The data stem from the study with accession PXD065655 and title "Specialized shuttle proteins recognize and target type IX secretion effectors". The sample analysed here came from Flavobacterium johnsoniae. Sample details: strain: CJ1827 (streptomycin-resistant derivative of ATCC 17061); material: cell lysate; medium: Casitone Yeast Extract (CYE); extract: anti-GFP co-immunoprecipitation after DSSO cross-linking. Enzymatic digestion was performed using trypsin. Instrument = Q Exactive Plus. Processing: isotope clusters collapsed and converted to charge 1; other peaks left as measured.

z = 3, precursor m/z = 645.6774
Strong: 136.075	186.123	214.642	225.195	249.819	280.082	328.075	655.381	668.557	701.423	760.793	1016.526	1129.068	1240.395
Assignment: GKQELVYTNNSPDTLKK
Conf.: 90%
Matched intensity: 52% | Bond coverage: 4 of 16 | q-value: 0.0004 | Protein: Peptidase family M1 (SAMN05444388_101750, A0A1M5H924) | Position in protein: 60-76 | Organism: Flavobacterium johnsoniae | Stretches of unproven order: G1-K2, Q3-V6, Y7-T8, N9-S11, P12-K17
What each peak is:
* 701.42 = y6
* 136.08 = imm. Y
* 655.38 = b6
* 186.12 = b2
* 1016.53 = y9